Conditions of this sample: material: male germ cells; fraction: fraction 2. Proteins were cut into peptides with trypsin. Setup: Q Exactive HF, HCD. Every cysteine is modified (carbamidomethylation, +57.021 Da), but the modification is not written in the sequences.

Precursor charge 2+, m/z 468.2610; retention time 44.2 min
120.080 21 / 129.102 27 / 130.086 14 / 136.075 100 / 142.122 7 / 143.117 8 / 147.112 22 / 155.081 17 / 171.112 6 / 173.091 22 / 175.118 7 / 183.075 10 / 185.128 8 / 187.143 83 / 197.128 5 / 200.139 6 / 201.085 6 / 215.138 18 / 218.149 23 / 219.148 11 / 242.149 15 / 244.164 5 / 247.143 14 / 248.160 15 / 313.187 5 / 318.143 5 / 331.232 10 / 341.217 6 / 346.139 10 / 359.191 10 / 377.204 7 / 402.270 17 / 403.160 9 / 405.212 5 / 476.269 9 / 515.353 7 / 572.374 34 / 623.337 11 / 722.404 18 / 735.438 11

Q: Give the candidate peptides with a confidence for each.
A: EAYGLALAK - 99%

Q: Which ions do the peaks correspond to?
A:
y1-H2O 129.102
y1-NH3 130.086
Imm-Y 136.075
internal GL-CO 143.117
y1 147.112
internal GL 171.112
a2 173.091
b2-H2O 183.075
internal LA 185.128
y2-H2O 200.139
b2 201.085
y2 218.149
internal GLA 242.149
y3 331.232
b3-H2O 346.139
y4 402.270
b4-H2O 403.160
internal AYGL 405.212
y5 515.353
y6 572.374
y7 735.438

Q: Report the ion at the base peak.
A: m/z 136.075 = Imm-Y; the immonium ion of tyrosine.

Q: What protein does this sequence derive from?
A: Transketolase-like protein 2 (Tktl2, Q9D4D4), residues 324 to 332.

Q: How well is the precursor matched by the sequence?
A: Taking 468.2635 as the calculated m/z, the error equals -5.3 ppm.